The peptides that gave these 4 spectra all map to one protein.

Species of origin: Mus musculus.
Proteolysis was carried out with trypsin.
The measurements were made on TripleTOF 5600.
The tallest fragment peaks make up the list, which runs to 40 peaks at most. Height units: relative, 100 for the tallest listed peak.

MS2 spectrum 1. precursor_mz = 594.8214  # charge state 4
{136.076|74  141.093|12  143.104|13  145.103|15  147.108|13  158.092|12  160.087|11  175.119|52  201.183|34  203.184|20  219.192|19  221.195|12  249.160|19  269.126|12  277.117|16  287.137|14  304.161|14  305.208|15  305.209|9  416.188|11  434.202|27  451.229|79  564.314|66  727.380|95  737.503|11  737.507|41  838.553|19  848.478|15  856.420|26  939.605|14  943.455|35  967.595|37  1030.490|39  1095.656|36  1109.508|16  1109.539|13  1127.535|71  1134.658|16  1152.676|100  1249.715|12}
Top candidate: (+304.21)-K(+304.21)TEQGPPSSEYIFER, confident
Annotation:
{136.076|74 [imm. Y]  141.093|12 [?]  143.104|13 [?]  145.103|15 [?]  147.108|13 [?]  158.092|12 [y1-17]  160.087|11 [?]  175.119|52 [y1]  201.183|34 [?]  203.184|20 [?]  219.192|19 [?]  221.195|12 [?]  249.160|19 [?]  269.126|12 [?]  277.117|16 [int(FE)]  287.137|14 [y2-17]  304.161|14 [y2]  305.208|15 [?]  305.209|9 [intact tag]  416.188|11 [?]  434.202|27 [y3-17]  451.229|79 [y3]  564.314|66 [y4]  727.380|95 [y5]  737.503|11 [?]  737.507|41 [b1]  838.553|19 [b2]  848.478|15 [?]  856.420|26 [y6]  939.605|14 [a3]  943.455|35 [y7]  967.595|37 [b3]  1030.490|39 [y8]  1095.656|36 [b4]  1109.508|16 [?]  1109.539|13 [y9-18]  1127.535|71 [y9]  1134.658|16 [b5-18]  1152.676|100 [b5]  1249.715|12 [b6]}

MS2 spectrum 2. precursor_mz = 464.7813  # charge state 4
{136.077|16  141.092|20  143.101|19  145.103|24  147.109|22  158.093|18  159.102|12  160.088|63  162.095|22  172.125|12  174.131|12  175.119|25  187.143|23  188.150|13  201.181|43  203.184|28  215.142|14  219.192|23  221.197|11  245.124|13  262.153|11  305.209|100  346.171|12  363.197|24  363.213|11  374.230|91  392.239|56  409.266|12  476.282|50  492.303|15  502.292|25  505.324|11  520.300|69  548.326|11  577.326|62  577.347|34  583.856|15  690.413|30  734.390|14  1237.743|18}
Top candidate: (+304.21)-SQVDK(+304.21)LTLTSR, confident
Annotation:
{136.077|16 [?]  141.092|20 [?]  143.101|19 [?]  145.103|24 [?]  147.109|22 [?]  158.093|18 [y1-17]  159.102|12 [?]  160.088|63 [?]  162.095|22 [?]  172.125|12 [?]  174.131|12 [?]  175.119|25 [y1]  187.143|23 [?]  188.150|13 [?]  201.181|43 [?]  203.184|28 [?]  215.142|14 [?]  219.192|23 [?]  221.197|11 [?]  245.124|13 [y2-17]  262.153|11 [y2]  305.209|100 [intact tag]  346.171|12 [y3-17]  363.197|24 [y3]  363.213|11 [?]  374.230|91 [?]  392.239|56 [b1]  409.266|12 [?]  476.282|50 [y4]  492.303|15 [a2]  502.292|25 [b2-18]  505.324|11 [?]  520.300|69 [b2]  548.326|11 [?]  577.326|62 [y5]  577.347|34 [?]  583.856|15 [b5^2]  690.413|30 [y6]  734.390|14 [b4]  1237.743|18 [y8]}

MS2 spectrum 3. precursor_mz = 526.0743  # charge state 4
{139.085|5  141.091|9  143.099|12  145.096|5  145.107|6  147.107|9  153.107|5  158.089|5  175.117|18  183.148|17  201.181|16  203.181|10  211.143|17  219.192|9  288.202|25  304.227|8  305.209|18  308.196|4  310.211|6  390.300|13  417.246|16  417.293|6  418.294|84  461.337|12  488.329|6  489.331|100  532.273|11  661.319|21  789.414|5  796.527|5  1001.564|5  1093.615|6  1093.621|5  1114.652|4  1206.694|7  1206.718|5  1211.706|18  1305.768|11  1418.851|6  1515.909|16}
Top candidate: (+304.21)-LAPPLVIK(+304.21)EDEIR, confident
Annotation:
{139.085|5 [?]  141.091|9 [?]  143.099|12 [?]  145.096|5 [?]  145.107|6 [?]  147.107|9 [?]  153.107|5 [?]  158.089|5 [?]  175.117|18 [y1]  183.148|17 [int(PL-28)]  201.181|16 [?]  203.181|10 [?]  211.143|17 [int(PL)]  219.192|9 [?]  288.202|25 [y2]  304.227|8 [?]  305.209|18 [?]  308.196|4 [int(PPL)]  310.211|6 [int(PLV)]  390.300|13 [a1]  417.246|16 [y3]  417.293|6 [?]  418.294|84 [b1]  461.337|12 [a2]  488.329|6 [?]  489.331|100 [b2]  532.273|11 [y4]  661.319|21 [y5]  789.414|5 [?]  796.527|5 [b5]  1001.564|5 [?]  1093.615|6 [y6]  1093.621|5 [?]  1114.652|4 [?]  1206.694|7 [y7]  1206.718|5 [?]  1211.706|18 [?]  1305.768|11 [y8]  1418.851|6 [y9]  1515.909|16 [y10]}

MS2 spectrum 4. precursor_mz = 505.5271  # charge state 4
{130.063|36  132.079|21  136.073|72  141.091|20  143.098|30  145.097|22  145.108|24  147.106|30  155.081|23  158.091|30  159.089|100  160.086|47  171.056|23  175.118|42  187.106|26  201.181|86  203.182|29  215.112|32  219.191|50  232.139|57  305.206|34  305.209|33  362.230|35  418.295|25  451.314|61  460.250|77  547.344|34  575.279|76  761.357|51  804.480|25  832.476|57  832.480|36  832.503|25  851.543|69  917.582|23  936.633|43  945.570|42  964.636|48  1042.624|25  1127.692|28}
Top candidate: (+304.21)-GK(+304.21)GIYMWDVEGR, confident
Annotation:
{130.063|36 [?]  132.079|21 [?]  136.073|72 [imm. Y]  141.091|20 [?]  143.098|30 [?]  145.097|22 [?]  145.108|24 [?]  147.106|30 [?]  155.081|23 [?]  158.091|30 [y1-17]  159.089|100 [imm. W]  160.086|47 [?]  171.056|23 [?]  175.118|42 [y1]  187.106|26 [?]  201.181|86 [?]  203.182|29 [?]  215.112|32 [y2-17]  219.191|50 [?]  232.139|57 [y2]  305.206|34 [?]  305.209|33 [intact tag]  362.230|35 [b1]  418.295|25 [?]  451.314|61 [?]  460.250|77 [y4]  547.344|34 [?]  575.279|76 [y5]  761.357|51 [y6]  804.480|25 [?]  832.476|57 [?]  832.480|36 [?]  832.503|25 [?]  851.543|69 [b3]  917.582|23 [?]  936.633|43 [?]  945.570|42 [?]  964.636|48 [b4]  1042.624|25 [?]  1127.692|28 [b5]}

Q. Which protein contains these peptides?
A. Ornithine aminotransferase, mitochondrial (Oat, P29758).

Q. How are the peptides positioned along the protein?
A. KTEQGPPSSEYIFER (32-46), GKGIYMWDVEGR (65-76), SQVDKLTLTSR (103-113), LAPPLVIKEDEIR (414-426).

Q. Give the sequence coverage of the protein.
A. That is 51 of 439 residues, so 12%.